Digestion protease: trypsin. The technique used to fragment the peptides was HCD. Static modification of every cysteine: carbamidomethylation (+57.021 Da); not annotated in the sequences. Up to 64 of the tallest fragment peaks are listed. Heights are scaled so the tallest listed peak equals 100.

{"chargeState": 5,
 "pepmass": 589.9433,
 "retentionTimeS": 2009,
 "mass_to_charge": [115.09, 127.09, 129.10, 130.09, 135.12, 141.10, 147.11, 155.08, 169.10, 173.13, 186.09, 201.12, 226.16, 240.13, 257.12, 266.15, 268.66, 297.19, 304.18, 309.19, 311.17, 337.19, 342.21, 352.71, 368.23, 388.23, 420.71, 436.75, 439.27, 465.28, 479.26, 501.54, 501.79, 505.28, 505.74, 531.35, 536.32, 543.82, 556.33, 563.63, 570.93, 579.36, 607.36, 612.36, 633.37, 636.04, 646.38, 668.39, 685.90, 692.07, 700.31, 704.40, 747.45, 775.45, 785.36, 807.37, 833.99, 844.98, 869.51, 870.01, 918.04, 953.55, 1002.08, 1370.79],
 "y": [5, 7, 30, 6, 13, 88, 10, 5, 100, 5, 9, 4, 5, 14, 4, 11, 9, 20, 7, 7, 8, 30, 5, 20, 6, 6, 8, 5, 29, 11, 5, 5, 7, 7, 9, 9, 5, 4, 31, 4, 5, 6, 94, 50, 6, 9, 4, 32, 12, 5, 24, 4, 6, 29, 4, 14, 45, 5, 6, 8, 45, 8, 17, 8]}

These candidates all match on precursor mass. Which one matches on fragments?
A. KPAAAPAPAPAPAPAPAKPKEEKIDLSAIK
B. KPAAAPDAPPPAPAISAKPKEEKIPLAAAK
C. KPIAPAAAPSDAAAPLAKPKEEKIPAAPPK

A; KPAAAPAPAPAPAPAPAKPKEEKIDLSAIK.

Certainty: 98%
Interpreted peaks:
m/z 129.10: y1-H2O
m/z 130.09: y1-NH3
m/z 141.10: int. PA-CO
m/z 147.11: y1
m/z 169.10: int. PA
m/z 201.12: y4-NH3^2+
m/z 226.16: b2
m/z 240.13: int. PAA
m/z 266.15: int. PAP
m/z 268.66: b6^2+
m/z 297.19: b3
m/z 304.18: b7^2+
m/z 311.17: int. PAAA
m/z 337.19: int. APAP
m/z 352.71: b8^2+
m/z 368.23: b4
m/z 388.23: b9^2+
m/z 436.75: b10^2+
m/z 439.27: b5
m/z 465.28: int. PAPAK
m/z 479.26: int. PAAAPA
m/z 505.28: int. PAPAPA
m/z 531.35: y5
m/z 536.32: b6
m/z 556.33: y15^3+
m/z 579.36: a7
m/z 607.36: b7
m/z 612.36: y17^3+
m/z 636.04: y18^3+
m/z 646.38: y6
m/z 668.39: y19^3+
m/z 685.90: y12^2+
m/z 692.07: y20^3+
m/z 704.40: b8
m/z 747.45: a9
m/z 775.45: b9
m/z 833.99: y15^2+
m/z 869.51: y16^2+
m/z 870.01: y16^2+ 13C
m/z 918.04: y17^2+
m/z 953.55: y18^2+
m/z 1002.08: y19^2+
m/z 1370.79: y12